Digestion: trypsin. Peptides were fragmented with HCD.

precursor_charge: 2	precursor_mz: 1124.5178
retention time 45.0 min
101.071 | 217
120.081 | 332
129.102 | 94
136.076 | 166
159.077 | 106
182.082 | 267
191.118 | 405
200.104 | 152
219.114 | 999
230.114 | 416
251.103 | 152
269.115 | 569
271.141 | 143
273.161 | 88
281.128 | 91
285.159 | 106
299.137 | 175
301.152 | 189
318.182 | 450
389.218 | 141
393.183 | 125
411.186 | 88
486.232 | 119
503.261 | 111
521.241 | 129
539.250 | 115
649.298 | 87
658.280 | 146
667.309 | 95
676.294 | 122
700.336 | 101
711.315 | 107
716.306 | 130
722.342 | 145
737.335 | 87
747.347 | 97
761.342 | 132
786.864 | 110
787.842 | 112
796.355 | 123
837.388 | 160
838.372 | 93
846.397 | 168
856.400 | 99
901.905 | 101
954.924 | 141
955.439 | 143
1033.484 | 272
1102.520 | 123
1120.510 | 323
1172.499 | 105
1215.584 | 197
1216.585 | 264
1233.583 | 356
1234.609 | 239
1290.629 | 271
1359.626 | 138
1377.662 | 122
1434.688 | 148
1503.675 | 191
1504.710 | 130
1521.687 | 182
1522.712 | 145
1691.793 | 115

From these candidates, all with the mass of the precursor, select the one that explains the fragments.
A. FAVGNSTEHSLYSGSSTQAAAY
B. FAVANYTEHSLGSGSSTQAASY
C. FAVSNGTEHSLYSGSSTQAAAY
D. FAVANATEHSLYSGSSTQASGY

Choose B, FAVANYTEHSLGSGSSTQAASY. Matches among the b and y ions: 3 for A, 17 for B, 3 for C and 5 for D.

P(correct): 99%
Annotated peaks: [(101.07, "imm. Q"), (120.08, "imm. F"), (136.08, "imm. Y"), (159.08, "internal AS"), (182.08, "y1"), (191.12, "a2"), (200.10, "internal QA"), (219.11, "b2"), (230.11, "internal TQ"), (251.10, "y2-H2O"), (269.12, "y2"), (271.14, "internal QAA"), (285.16, "internal VAN"), (301.15, "internal TQA"), (318.18, "b3"), (389.22, "b4"), (393.18, "y4-H2O"), (411.19, "y4"), (486.23, "b5-NH3"), (503.26, "b5"), (521.24, "y5-H2O"), (539.25, "y5"), (649.30, "b6-NH3"), (761.34, "b15++"), (796.36, "y8-H2O"), (846.40, "b17-H2O++"), (954.92, "b19++"), (1033.48, "b9"), (1120.51, "b10"), (1215.58, "b11-H2O"), (1216.59, "b11-NH3"), (1233.58, "b11"), (1290.63, "b12"), (1359.63, "b13-H2O"), (1377.66, "b13"), (1434.69, "b14"), (1503.68, "b15-H2O"), (1521.69, "b15"), (1691.79, "b17-H2O")]